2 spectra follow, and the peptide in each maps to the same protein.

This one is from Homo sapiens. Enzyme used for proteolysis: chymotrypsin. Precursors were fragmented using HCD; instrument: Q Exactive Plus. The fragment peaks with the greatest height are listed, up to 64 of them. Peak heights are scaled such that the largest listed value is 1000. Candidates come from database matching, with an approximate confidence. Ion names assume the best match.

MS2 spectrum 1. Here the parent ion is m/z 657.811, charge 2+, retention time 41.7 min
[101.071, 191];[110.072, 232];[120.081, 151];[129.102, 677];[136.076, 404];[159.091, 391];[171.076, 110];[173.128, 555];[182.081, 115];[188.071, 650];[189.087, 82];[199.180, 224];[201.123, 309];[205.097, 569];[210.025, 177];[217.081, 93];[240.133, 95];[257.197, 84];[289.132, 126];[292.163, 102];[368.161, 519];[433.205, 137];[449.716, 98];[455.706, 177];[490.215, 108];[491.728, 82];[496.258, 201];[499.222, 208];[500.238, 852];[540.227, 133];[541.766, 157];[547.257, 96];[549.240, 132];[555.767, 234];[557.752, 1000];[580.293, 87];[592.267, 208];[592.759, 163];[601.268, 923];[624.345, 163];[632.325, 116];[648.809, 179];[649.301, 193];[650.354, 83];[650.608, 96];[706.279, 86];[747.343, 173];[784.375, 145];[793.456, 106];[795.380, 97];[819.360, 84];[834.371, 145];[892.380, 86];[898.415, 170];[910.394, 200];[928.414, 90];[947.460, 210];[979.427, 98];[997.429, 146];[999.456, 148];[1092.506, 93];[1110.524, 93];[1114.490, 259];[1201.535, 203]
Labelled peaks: [(205.097, "y1+"), (368.161, "y2+"), (496.258, "y3+"), (624.345, "y4+"), (784.375, "y5+"), (898.415, "y6+"), (449.716, "y6++"), (999.456, "y7+"), (500.238, "y7++"), (1114.490, "y8+"), (557.752, "y8++"), (1201.535, "y9+"), (601.268, "y9++"), (201.123, "b2+"), (819.360, "b7+"), (947.460, "b8+"), (1110.524, "b9+"), (555.767, "b9++"), (491.728, "y7-NH3++"), (549.240, "y8-NH3++"), (592.267, "y9-H2O++"), (592.759, "y9-NH3++"), (1092.506, "b9-H2O+"), (547.257, "b9-NH3++"), (173.128, "a2+"), (648.809, "prec-H2O++"), (649.301, "prec-NH3++"), (189.087, "internal N(deam)T-CO"), (217.081, "internal N(deam)T"), (257.197, "internal KK"), (289.132, "internal C(cam)K"), (292.163, "internal KY"), (580.293, "internal C(cam)KKY"), (136.076, "immonium Y"), (159.091, "immonium W")]
Possible sequences:
- LSN(deam)TNC(cam)KKYW (secure, 99%)

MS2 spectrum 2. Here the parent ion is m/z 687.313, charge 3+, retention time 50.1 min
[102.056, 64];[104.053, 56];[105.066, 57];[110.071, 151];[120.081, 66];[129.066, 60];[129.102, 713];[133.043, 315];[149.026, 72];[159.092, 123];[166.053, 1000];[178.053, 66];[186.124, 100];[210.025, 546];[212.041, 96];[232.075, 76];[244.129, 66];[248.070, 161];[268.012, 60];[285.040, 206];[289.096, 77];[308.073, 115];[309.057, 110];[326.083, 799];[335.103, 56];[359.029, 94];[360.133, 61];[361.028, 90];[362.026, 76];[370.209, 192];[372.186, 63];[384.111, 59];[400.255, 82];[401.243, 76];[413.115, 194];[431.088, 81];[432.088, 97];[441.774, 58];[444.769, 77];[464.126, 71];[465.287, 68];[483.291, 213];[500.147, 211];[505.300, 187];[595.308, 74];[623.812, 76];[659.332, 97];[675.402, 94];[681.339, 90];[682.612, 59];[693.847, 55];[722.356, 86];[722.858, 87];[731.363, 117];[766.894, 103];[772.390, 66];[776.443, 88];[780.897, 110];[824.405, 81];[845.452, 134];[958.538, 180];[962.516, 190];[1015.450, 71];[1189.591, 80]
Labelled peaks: [(166.053, "y1+"), (326.083, "y2+"), (413.115, "y3+"), (500.147, "y4+"), (400.255, "b4+"), (845.452, "b8+"), (958.538, "b9+"), (595.308, "b11++"), (623.812, "b12++"), (659.332, "b13++"), (731.363, "b15++"), (780.897, "b16++"), (824.405, "b17++"), (102.056, "y1-CH4SO+"), (308.073, "y2-H2O+"), (693.847, "b14-H2O++"), (722.356, "b15-H2O++"), (772.390, "b16-NH3++"), (244.129, "internal SGV"), (289.096, "internal C(cam)AG"), (335.103, "internal SSC(cam)"), (360.133, "internal C(cam)AGA"), (104.053, "immonium M"), (133.043, "immonium C(cam)"), (722.858, "b15-H2O++ iso1")]
Possible sequences:
- GTKIKDAMIC(cam)AGASGVSSC(cam)M(ox) (secure, 99%)

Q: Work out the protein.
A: Chymotrypsinogen A (P00766, Bos taurus).

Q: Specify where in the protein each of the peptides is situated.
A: LSNTNCKKYW (163-172), GTKIKDAMICAGASGVSSCM (173-192).

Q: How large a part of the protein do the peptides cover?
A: 12%, that is 30 of 245 residues.